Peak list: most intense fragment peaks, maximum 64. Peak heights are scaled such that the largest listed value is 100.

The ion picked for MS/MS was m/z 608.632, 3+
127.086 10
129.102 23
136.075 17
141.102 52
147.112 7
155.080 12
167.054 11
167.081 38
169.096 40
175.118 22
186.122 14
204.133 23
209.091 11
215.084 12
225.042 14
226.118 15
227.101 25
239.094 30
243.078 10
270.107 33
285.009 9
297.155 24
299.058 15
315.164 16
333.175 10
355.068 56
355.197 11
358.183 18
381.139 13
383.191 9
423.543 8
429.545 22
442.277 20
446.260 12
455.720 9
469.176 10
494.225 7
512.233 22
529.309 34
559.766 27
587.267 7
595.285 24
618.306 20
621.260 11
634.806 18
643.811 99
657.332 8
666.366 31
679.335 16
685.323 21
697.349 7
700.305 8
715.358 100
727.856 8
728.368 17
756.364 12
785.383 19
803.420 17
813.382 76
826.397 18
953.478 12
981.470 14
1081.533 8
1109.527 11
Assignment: LDRDGQAGPAQPGDLEGK
Confidence: 99%
Next best: nothing close
Modified residues: none
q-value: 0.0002
Protein's organism: Nitrospira moscoviensis
Stretches of unproven order: L1-Q6, G13-D14
Peak labels: 129.102 [y1-H2O]; 147.112 [y1]; 186.122 [y2-H2O]; 204.133 [y2]; 226.118 [int(AGP)]; 270.107 [int(PGD)]; 297.155 [int(PAQ)]; 315.164 [y3-H2O]; 333.175 [y3]; 358.183 [y7^2+]; 383.191 [int(PGDL)]; 446.260 [y4]; 455.720 [b9^2+]; 512.233 [int(PGDLE)]; 595.285 [b12-NH3^2+]; 618.306 [y6]; 657.332 [a6]; 685.323 [b6]; 697.349 [y7-H2O]; 715.358 [y7]; 728.368 [a7]; 756.364 [b7]; 785.383 [a8]; 813.382 [b8]; 826.397 [y8-NH3]; 953.478 [a10]; 981.470 [b10]; 1081.533 [a11]; 1109.527 [b11]

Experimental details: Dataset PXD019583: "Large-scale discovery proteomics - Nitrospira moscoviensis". The analysed material came from Nitrospira moscoviensis. Sample conditions: run type: fraction series; strain: M-1; genome: NZ_CP011801.1; material: cells; medium: NOB mineral salts medium with nitrite; setting: membrane bioreactor, steady state; extract: soluble protein fraction, high pH reversed-phase fractionated; fraction: high pH fraction 2. The protease here was trypsin. The instrument was Q Exactive.